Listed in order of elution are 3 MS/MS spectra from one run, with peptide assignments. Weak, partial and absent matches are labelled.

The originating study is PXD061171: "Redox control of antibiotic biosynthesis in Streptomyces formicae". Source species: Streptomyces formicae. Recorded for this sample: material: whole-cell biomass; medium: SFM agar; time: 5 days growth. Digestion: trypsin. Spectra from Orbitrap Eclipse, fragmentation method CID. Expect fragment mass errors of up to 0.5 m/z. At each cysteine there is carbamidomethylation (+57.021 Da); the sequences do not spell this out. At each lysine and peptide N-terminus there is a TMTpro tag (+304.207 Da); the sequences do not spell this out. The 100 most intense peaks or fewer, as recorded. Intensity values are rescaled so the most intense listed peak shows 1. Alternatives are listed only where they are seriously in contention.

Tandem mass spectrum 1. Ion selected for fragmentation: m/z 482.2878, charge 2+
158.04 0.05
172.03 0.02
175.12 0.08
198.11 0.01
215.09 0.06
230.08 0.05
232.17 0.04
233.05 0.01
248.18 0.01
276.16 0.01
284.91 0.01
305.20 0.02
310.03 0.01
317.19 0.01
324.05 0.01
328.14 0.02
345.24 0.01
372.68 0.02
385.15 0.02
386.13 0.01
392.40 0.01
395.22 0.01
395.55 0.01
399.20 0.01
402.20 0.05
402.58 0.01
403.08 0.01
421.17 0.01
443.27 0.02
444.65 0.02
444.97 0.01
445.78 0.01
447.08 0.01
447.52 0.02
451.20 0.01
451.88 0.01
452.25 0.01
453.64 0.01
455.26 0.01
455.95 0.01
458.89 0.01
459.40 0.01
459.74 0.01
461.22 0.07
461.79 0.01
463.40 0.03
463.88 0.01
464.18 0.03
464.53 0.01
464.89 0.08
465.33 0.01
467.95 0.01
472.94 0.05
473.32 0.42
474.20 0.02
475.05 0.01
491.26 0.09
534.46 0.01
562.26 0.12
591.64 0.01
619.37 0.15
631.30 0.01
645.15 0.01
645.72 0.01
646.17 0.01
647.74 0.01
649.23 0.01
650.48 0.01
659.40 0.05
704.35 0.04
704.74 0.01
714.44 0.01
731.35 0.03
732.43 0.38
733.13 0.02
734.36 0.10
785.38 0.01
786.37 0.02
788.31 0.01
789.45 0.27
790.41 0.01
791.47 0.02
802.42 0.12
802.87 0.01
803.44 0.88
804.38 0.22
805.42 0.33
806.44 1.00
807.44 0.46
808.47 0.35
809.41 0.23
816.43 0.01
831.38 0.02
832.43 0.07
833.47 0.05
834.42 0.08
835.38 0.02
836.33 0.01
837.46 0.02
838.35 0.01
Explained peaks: -
Interpretation: none found

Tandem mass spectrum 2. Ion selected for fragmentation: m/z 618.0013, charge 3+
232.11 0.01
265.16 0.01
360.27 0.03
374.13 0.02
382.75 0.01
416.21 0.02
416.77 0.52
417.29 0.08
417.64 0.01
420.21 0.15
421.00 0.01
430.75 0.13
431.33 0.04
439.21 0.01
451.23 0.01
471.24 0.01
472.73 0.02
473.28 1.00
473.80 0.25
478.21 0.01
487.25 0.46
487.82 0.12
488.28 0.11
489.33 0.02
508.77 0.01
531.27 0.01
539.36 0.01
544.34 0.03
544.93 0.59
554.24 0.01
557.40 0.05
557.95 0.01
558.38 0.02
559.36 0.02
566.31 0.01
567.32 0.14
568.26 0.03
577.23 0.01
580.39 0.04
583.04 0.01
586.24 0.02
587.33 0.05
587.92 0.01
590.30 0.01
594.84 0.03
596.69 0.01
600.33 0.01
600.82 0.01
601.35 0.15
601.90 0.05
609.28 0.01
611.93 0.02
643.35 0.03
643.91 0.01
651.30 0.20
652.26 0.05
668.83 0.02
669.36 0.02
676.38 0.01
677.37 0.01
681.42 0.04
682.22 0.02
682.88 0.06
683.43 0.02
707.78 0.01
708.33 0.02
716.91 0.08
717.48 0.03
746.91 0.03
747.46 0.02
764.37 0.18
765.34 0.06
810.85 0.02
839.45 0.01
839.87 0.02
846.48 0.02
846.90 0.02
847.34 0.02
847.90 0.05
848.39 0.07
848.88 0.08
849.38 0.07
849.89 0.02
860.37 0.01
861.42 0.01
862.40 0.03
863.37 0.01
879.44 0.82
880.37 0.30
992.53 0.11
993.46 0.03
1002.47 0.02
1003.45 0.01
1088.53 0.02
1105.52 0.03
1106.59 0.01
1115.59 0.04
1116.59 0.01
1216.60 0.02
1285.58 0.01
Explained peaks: -
Interpretation: not identified

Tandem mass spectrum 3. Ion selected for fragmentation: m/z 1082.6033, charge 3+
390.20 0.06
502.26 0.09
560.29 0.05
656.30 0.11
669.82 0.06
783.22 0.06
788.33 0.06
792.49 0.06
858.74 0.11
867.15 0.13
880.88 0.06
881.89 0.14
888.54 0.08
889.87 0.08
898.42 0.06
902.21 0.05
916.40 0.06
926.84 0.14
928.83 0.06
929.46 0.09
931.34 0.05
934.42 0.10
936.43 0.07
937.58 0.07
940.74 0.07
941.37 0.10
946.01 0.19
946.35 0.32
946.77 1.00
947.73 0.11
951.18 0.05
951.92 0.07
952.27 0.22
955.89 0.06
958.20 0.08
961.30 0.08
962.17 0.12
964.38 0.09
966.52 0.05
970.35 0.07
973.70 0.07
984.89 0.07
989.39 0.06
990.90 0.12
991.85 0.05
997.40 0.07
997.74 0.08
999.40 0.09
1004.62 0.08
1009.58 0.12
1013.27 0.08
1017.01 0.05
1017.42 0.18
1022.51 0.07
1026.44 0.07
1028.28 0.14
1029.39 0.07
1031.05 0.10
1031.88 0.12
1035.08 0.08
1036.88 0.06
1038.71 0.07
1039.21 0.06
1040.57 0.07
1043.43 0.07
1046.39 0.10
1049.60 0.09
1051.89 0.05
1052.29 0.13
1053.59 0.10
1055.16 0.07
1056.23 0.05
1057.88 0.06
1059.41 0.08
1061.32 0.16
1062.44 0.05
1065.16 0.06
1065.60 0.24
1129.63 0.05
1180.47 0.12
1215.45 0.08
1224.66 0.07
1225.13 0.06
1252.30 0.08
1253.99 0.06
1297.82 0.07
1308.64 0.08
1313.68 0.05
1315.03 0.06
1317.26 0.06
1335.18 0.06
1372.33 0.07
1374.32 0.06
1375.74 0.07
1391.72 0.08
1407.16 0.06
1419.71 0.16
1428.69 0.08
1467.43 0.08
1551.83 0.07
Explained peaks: -
Interpretation: unidentified